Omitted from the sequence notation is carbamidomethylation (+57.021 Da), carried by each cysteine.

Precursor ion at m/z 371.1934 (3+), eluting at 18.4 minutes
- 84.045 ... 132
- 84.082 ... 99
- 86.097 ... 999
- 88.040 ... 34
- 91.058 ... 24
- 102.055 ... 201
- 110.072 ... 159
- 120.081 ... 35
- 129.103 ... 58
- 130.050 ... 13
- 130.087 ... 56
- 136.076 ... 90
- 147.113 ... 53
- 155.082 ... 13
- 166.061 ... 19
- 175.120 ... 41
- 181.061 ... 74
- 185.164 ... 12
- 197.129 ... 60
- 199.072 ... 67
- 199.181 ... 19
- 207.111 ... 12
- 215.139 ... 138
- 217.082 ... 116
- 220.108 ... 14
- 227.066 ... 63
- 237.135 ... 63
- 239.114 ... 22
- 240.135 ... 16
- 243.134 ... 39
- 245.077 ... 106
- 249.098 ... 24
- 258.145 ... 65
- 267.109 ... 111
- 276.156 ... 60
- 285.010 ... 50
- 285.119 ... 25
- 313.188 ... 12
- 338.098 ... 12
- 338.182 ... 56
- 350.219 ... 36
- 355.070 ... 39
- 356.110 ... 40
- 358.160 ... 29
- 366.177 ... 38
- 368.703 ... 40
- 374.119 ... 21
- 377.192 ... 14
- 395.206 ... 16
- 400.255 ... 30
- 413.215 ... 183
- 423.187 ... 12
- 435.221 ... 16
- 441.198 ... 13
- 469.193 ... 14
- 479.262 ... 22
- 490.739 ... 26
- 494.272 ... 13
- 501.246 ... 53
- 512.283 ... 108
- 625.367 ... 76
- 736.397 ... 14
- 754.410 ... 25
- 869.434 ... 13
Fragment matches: imm. L/I at 86.097, imm. E at 102.055, y3 at 413.215, imm. H at 110.072, a2 at 215.139, imm. E-H2O at 84.045, int(ED-CO) at 217.082, int(HE) at 267.109, y4 at 512.283, int(ED) at 245.077, imm. K-NH3 at 84.082, y5 at 625.367, y2-H2O at 258.145, int(VH) at 237.135, int(ED-H2O) at 227.066, y2 at 276.156, y1-H2O at 129.103, y1-NH3 at 130.087, y1 at 147.113, int(EDE-H2O) at 356.110, y6-H2O^2 at 368.703, b2 at 243.134, int(VHE) at 366.177, int(LVH) at 350.219, imm. D at 88.040, b3 at 358.160, y8-H2O^2 at 490.739, y6 at 754.410, int(HE-H2O) at 249.098, int(ELVH) at 479.262, int(HE-CO) at 239.114, int(EDE) at 374.119, y7^2 at 435.221, y3-H2O at 395.206, y6-H2O at 736.397, b4-H2O at 469.193, y7 at 869.434, y4-H2O at 494.272, y3^2 at 207.111, y5^2 at 313.188
Shortlist:
- LEDELVHEK [almost certain]
Modified residues: none
Calculated monoisotopic mass: 1110.5557 Da
Error: +2.4 ppm
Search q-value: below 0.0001
Order taken from the database: L1-E2

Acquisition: Proteins were subjected to digestion with trypsin. MS2 fragmentation method: HCD.